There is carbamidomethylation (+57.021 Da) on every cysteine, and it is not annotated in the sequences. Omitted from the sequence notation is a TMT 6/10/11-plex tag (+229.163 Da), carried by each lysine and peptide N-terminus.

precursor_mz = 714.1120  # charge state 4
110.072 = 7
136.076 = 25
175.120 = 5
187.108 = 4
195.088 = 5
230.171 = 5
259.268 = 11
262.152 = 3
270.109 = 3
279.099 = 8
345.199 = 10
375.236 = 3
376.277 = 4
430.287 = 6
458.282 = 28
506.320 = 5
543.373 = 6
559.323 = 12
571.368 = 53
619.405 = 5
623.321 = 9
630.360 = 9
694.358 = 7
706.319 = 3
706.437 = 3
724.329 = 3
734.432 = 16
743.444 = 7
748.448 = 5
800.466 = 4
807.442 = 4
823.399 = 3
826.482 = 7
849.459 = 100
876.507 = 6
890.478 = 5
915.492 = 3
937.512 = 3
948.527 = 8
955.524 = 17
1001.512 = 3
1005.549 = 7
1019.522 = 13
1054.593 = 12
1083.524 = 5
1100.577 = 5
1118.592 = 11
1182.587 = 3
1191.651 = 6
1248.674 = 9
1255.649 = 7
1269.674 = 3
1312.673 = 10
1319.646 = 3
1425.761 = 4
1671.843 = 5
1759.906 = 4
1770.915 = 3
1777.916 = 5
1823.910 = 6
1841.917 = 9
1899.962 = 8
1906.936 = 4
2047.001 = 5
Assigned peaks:
m/z 175.120: y1
m/z 262.152: y2
m/z 375.236: y3
m/z 623.321: y5
m/z 694.358: y6
m/z 807.442: y7
m/z 1083.524: y9
m/z 1182.587: y10
m/z 1319.646: y11
m/z 345.199: b1
m/z 458.282: b2
m/z 571.368: b3
m/z 734.432: b4
m/z 849.459: b5
m/z 948.527: b6
m/z 1005.549: b7
m/z 1671.843: b13
m/z 1770.915: b14
m/z 1899.962: b15
m/z 2047.001: b16
m/z 559.323: y5-CH4SO
m/z 630.360: y6-CH4SO
m/z 743.444: y7-CH4SO
m/z 890.478: y8-CH4SO
m/z 1019.522: y9-CH4SO
m/z 1118.592: y10-CH4SO
m/z 1255.649: y11-CH4SO
m/z 1312.673: y12-CH4SO
m/z 1425.761: y13-CH4SO
m/z 1841.917: y17-CH4SO
m/z 430.287: a2
m/z 543.373: a3
m/z 706.437: a4
m/z 195.088: internal GH
m/z 279.099: internal YD
m/z 110.072: immonium H
m/z 136.076: immonium Y
m/z 230.171: whole tag
Shortlist:
* DLLYDVGTEEIGHVEM(ox)LATM(ox)ISR [confident, 99%]
Mods: oxidation on M16 and oxidation on M20
Theoretical neutral mass: 2852.4139 Da
Organism: Bacillus subtilis
Precursor neutral mass: 2852.419 Da
Order not fixed by the main ion series: T8-G12, T19-M20

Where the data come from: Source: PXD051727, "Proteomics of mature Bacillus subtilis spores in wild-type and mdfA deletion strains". Derived from Bacillus subtilis PY79. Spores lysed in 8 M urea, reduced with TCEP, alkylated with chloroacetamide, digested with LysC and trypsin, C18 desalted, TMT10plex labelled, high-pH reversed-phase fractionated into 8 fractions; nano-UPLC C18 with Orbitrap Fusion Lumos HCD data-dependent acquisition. Sample details: strain: PY79; material: mature spores; extract: high pH reversed-phase peptide fraction; fraction: 3. Protease used: trypsin.